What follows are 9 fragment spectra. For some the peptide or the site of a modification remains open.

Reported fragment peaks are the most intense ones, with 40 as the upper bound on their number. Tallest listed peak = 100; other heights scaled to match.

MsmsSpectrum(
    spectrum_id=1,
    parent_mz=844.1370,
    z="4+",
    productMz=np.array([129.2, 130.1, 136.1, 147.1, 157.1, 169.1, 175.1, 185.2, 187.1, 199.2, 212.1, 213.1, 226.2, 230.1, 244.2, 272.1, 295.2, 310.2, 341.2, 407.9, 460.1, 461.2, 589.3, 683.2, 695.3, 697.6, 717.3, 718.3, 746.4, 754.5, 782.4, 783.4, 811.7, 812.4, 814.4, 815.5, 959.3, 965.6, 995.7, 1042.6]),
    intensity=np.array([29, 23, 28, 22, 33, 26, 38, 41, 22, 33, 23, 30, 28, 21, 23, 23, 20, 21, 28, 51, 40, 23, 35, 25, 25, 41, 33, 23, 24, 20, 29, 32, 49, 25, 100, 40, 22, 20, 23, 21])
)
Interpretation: not identified

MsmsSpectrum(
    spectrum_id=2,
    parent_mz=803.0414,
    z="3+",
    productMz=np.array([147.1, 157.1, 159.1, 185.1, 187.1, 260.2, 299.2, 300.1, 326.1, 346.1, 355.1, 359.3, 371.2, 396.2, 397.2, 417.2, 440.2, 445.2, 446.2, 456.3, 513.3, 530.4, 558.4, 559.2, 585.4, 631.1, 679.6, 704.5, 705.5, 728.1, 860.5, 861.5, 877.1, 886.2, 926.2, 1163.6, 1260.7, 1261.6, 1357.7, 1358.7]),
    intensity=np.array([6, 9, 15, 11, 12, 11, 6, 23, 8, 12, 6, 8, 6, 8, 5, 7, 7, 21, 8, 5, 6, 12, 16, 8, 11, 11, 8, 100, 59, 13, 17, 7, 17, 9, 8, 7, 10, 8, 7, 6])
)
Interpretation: no peptide assigned

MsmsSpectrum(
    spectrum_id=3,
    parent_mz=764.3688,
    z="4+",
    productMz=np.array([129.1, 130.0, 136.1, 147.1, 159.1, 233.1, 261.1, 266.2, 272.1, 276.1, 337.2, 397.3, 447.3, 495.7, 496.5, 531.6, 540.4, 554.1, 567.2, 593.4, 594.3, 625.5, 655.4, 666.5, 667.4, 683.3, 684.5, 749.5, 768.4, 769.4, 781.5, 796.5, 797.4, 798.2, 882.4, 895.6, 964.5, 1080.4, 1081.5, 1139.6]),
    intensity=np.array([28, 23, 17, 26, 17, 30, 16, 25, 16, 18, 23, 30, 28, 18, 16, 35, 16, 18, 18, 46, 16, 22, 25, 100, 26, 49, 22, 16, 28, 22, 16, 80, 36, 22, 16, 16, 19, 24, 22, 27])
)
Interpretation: not identified

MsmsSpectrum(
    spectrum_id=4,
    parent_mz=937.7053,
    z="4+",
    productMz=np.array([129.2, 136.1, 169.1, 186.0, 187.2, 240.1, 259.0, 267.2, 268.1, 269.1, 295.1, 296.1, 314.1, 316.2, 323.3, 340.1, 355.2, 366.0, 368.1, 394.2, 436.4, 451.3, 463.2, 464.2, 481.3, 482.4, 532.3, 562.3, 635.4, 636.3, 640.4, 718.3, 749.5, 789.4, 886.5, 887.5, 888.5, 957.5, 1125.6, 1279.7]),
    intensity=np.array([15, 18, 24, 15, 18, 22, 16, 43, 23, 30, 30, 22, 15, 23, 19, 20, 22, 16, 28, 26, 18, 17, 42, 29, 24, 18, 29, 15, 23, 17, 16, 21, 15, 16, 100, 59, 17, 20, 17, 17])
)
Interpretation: unidentified

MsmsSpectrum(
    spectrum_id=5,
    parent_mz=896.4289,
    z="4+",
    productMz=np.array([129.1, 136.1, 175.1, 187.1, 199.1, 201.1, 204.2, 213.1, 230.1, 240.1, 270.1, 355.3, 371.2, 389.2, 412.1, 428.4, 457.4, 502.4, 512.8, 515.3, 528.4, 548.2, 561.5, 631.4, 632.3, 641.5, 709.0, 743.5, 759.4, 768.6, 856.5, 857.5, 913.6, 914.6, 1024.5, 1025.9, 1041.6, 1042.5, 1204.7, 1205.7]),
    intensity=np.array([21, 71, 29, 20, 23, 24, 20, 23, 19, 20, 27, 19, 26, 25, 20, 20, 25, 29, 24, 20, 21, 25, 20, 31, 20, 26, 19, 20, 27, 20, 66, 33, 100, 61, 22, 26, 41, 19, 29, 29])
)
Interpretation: none found

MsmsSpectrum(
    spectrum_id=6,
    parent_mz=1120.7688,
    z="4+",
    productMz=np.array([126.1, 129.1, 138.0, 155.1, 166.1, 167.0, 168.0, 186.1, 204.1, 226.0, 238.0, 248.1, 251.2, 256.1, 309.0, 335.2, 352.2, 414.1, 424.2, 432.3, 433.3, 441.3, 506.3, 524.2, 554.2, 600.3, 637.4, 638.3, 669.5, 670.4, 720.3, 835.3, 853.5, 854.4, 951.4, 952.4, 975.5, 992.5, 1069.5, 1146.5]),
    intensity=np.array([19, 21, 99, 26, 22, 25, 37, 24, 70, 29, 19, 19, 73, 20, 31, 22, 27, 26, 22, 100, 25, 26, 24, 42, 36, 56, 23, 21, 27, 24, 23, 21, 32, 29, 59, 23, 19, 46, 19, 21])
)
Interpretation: no confident match

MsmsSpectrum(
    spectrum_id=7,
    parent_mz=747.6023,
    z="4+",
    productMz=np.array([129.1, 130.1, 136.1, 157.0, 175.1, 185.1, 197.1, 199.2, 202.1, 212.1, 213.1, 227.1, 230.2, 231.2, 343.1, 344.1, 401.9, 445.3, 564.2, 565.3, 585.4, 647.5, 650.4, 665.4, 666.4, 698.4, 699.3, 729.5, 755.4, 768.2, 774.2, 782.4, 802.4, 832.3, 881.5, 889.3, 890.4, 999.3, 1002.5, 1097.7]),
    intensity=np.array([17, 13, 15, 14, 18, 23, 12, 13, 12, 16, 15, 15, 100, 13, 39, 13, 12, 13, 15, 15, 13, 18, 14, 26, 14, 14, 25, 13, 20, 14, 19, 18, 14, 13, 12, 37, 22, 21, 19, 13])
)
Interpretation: unknown

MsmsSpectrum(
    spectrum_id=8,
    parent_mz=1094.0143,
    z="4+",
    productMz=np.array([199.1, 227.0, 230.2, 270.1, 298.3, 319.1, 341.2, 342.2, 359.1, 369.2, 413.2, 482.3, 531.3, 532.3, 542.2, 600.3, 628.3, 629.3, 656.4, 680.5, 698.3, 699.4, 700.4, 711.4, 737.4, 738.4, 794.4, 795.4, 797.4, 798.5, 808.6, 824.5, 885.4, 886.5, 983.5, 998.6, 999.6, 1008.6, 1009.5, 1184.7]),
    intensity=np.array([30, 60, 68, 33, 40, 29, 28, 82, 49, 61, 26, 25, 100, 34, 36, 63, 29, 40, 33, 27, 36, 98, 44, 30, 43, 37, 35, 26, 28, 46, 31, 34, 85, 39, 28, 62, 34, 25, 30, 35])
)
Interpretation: unidentified

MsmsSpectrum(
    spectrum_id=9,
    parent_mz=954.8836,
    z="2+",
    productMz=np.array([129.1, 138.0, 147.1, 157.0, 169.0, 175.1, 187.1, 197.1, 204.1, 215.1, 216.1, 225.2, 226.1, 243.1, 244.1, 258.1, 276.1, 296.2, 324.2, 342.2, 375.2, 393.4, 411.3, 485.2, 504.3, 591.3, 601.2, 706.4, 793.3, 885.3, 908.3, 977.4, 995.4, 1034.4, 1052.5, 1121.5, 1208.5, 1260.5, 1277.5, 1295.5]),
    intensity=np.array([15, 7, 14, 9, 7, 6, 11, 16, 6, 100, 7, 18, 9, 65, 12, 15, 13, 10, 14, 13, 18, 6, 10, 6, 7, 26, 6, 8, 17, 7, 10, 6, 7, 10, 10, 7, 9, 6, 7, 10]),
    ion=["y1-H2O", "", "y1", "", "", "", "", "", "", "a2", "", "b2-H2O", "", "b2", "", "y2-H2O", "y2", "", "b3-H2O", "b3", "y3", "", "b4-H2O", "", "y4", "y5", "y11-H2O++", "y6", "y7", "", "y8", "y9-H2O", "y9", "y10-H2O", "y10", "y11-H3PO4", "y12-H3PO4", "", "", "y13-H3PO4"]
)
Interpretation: ELVSSSSS[Phospho]GSDSDSEVEK (low, 50%) / ELVSSSS[Phospho]SGSDSDSEVEK (very low, 30%) / ELVSSS[Phospho]SSGSDSDSEVEK (very low, 10%) / ELVSSSSSGS[Phospho]DSDSEVEK (very low, 5%)
Too few site-determining ions to place the modification firmly.

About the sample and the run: Sample species: Mus musculus. What were the spectra measured on? Orbitrap Fusion Lumos. Fragments were measured at unit resolution, so match them within 0.5 m/z.